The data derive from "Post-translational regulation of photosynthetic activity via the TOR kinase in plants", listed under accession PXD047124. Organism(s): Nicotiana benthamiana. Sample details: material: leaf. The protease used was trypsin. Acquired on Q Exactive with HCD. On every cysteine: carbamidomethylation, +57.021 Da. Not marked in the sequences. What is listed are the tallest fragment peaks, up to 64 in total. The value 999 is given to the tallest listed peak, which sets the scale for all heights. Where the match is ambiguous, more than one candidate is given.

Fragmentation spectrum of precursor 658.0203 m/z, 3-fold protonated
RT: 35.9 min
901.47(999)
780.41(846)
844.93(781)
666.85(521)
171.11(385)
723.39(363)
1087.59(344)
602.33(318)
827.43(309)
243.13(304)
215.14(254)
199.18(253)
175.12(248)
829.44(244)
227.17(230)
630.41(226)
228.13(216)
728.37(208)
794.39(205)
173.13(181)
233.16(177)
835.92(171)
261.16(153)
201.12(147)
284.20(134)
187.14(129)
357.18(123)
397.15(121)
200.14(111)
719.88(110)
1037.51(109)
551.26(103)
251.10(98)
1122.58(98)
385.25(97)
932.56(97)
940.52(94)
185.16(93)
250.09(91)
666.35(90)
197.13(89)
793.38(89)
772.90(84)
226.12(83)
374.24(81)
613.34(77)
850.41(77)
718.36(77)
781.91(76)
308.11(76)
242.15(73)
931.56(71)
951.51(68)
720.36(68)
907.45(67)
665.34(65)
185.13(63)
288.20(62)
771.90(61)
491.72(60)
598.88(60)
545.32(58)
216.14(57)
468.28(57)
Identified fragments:
* 175.12 = y1
* 288.20 = y2
* 385.25 = y3
* 602.33 = y10 2+
* 666.85 = y11 2+
* 723.39 = y12 2+
* 780.41 = y13 2+
* 844.93 = y14 2+
* 901.47 = y15 2+
* 171.11 = b2
* 284.20 = b3
* 771.90 = y13-NH3 2+
* 835.92 = y14-H2O 2+
* 200.14 = int(NL-CO)
* 215.14 = int(IE-CO)
* 228.13 = int(NL)
* 243.13 = int(IE)
* 357.18 = int(IEN)
Candidates, best first:
- AVIENLEAYELEGRPLR, probability 50%
- AVLENLEAYELEGRPLR, probability 50%